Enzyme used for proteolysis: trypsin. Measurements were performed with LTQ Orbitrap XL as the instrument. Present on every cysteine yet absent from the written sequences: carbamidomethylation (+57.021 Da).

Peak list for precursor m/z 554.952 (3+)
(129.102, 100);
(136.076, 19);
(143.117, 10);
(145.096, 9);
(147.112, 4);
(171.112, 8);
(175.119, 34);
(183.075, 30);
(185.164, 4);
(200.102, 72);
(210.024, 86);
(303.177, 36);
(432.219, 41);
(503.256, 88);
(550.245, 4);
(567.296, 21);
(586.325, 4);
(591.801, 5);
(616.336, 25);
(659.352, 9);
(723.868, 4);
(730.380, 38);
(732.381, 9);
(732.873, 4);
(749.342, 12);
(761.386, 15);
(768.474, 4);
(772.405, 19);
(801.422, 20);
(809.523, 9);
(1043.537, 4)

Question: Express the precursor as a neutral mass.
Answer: Using (m/z − 1.00728) × 3, the mass is 1661.834 Da.

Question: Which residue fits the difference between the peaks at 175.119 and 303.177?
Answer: The gap equals 128.058 and corresponds to glutamine (Q), which has a residue mass of 128.059.

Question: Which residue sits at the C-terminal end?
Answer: R, arginine.

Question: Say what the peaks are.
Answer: 136.076 is Y immonium; 175.119 is y1; 183.075 is b2-NH3; 200.102 is b2; 303.177 is y2; 432.219 is y3; 503.256 is y4; 550.245 is internal YEKE; 586.325 is y10++; 616.336 is y5; 723.868 is y12-NH3++; 730.380 is y6; 732.381 is y12++; 749.342 is b6; 801.422 is y7; 1043.537 is y9

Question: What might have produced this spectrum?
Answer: AQYEKEIANLAEQR
Estimated confidence: secure

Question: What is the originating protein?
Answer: Periplasmic chaperone PpiD (PP_2304, Q88KI6), residues 252 to 265.

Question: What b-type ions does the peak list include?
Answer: b2 and b6.

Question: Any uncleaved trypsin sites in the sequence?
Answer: 1 left uncut: after K5.